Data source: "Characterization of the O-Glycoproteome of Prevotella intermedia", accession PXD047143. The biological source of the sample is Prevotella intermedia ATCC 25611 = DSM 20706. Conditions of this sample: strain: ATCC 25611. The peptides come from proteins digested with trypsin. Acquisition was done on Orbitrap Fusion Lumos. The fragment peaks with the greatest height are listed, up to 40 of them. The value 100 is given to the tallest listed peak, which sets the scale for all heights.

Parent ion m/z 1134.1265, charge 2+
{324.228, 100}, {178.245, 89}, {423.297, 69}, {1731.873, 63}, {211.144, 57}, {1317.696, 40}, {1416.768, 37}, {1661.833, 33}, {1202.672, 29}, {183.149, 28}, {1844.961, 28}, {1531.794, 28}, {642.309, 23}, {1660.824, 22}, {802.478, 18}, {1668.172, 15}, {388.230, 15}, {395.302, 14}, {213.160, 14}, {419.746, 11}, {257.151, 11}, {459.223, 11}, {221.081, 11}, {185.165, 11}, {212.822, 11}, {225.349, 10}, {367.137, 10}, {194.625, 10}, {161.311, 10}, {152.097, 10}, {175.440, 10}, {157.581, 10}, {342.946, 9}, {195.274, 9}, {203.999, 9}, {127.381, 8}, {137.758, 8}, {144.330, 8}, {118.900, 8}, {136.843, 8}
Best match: PLLVIAEDVDSEALTTLVVNR
Certainty: firm, 99%
Mods: none
Chemical formula: C100H171N25O34
Intensity explained: 65%
Bonds covered: 11 of 20
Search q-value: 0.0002
Observed mass: 2266.238 Da
Order not shown by the fragments: P1-L2, S11-L14, T15-V18, V19-R21
Marked peaks: 183.149: a2 | 185.165: int LV-CO | 211.144: b2 | 213.160: int LV | 324.228: b3 | 388.230: y3 | 395.302: a4 | 423.297: b4 | 802.478: y7 | 1202.672: y11 | 1317.696: y12 | 1416.768: y13 | 1531.794: y14 | 1660.824: y15 | 1661.833: y15 iso1 | 1731.873: y16 | 1844.961: y17